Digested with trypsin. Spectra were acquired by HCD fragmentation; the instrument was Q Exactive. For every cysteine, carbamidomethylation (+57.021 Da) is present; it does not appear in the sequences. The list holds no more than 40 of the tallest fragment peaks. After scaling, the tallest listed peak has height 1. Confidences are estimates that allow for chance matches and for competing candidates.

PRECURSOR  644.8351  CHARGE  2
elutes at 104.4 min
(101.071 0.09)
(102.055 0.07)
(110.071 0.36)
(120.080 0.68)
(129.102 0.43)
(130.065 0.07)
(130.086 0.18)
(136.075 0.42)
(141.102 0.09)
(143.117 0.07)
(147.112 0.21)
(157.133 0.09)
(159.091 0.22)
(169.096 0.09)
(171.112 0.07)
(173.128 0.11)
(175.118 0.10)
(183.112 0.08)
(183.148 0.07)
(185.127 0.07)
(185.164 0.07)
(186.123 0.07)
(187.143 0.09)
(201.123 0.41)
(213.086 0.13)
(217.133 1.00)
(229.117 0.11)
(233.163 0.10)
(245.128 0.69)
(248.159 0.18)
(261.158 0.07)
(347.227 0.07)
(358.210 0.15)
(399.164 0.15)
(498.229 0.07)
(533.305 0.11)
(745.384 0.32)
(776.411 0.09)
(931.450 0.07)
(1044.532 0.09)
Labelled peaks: 147.11 is y1, 248.16 is y2, 347.23 is y3, 533.31 is y4, 745.38 is y6, 931.45 is y8, 1044.53 is y9, 245.13 is b2, 358.21 is b3, 129.10 is y1-H2O, 130.09 is y1-NH3, 217.13 is a2, 157.13 is int(LA-CO), 173.13 is int(VT-CO), 183.11 is int(VT-H2O), 185.13 is int(LA), 201.12 is int(VT), 213.09 is int(DP), 233.16 is int(FL-CO), 261.16 is int(FL), 399.16 is int(PDW), 498.23 is int(PDWV), 120.08 is immonium F, 159.09 is immonium W
Potential peptides:
- PFLADPDWVTK: 0.99
Modifications: none
Formula: C62H89N13O17
Calculated mass: 1287.6499 Da
Precursor error: +4.4 ppm
Share of listed intensity explained: 75%
Bonds covered: 7 of 10
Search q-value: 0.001
Precursor neutral mass: 1287.656 Da